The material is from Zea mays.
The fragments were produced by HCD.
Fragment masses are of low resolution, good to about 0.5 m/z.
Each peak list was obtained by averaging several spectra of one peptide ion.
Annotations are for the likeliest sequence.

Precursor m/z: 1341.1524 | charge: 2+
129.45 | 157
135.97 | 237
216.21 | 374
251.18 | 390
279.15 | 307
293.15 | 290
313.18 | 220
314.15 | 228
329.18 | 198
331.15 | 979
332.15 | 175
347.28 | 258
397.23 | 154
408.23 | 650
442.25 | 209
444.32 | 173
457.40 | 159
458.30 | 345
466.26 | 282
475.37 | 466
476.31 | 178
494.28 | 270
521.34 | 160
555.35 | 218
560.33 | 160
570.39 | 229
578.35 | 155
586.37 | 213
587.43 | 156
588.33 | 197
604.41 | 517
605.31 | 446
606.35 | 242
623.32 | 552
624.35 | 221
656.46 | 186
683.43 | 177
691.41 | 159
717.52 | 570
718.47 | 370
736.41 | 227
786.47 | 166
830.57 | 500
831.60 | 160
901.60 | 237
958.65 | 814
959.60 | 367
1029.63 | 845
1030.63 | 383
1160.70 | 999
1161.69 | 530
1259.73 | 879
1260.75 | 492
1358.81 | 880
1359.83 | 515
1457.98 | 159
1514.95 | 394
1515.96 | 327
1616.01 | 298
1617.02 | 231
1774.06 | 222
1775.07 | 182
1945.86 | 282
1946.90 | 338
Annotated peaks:
216.21 → b2
313.18 → b3-H2O
314.15 → b3-NH3
329.18 → y3-H2O
331.15 → b3
347.28 → y3
457.40 → y4-H2O
458.30 → y4-NH3
466.26 → a4
475.37 → y4
494.28 → b4
586.37 → y5-H2O
604.41 → y5
623.32 → b5
624.35 → b5 M+1
717.52 → y6
736.41 → b6
830.57 → y7
831.60 → y7 M+1
901.60 → y8
958.65 → y9
959.60 → y9 M+1
1029.63 → y10
1030.63 → y10 M+1
1160.70 → y11
1161.69 → y11 M+1
1259.73 → y12
1260.75 → y12 M+1
1358.81 → y13
1359.83 → y13 M+1
1457.98 → y14
1514.95 → y15
1515.96 → y15 M+1
1616.01 → y16
1617.02 → y16 M+1
1774.06 → y18
1775.07 → y18 M+1
Best candidate: SQDYEIGDGTTGVVVMAGALLEQAEK
Conf.: 99%
PTMs: none | Share of listed intensity explained: 70% | Residues whose order the peaks leave open: S1-Q2, G7-D8, G9-T10, A24-K26